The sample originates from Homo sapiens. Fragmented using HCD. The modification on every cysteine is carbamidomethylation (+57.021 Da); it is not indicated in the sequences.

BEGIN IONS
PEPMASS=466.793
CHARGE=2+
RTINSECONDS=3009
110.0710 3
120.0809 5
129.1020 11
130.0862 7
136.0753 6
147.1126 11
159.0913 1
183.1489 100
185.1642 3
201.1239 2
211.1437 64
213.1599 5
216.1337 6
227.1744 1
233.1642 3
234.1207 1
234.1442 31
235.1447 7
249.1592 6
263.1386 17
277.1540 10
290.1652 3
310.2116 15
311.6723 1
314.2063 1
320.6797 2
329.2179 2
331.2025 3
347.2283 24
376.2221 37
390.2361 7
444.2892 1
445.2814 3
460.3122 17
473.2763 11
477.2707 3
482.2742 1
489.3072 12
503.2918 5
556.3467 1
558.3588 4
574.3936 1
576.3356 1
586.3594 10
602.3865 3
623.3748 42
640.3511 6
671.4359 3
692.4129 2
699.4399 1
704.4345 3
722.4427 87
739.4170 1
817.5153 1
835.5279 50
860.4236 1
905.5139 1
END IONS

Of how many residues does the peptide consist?
It has 8 residues.

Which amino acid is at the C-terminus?
Residue: lysine (K).

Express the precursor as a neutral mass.
In daltons, 931.571, from (m/z − 1.00728) × 2.

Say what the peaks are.
y1-H2O+: 129.1020
y1-NH3+: 130.0862
imm(Y): 136.0753
y1+: 147.1126
a2+: 183.1489
int(LV-CO): 185.1642
int(LS): 201.1239
b2+: 211.1437
int(LV): 213.1599
y2-H2O+: 216.1337
int(LL): 227.1744
y2+: 234.1442
int(VY-CO): 235.1447
int(YL-CO): 249.1592
int(VY): 263.1386
int(YL): 277.1540
b3+: 310.2116
int(LLS): 314.2063
y3-H2O+: 329.2179
y3+: 347.2283
int(LVY): 376.2221
int(YLL): 390.2361
a4+: 445.2814
y4+: 460.3122
b4+: 473.2763
int(YLLS): 477.2707
int(LVYL): 489.3072
b5+: 586.3594
y5+: 623.3748
b6+: 699.4399
y6-H2O+: 704.4345
y6+: 722.4427
y7-H2O+: 817.5153
y7+: 835.5279

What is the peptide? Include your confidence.
PLVYLLSK (99%)

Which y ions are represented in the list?
y1, y2, y3, y4, y5, y6 and y7.

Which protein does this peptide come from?
Gamma-tubulin complex component 2 (TUBGCP2, Q9BSJ2), residues 80 to 87.

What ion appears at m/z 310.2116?
m/z 310.2116 represents b3+, namely the first 3 residues (PLV), charge 1+.

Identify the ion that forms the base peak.
The peak at m/z 183.1489 is assigned to a2+, which represents the first 2 residues (PL), charge 1+, minus CO.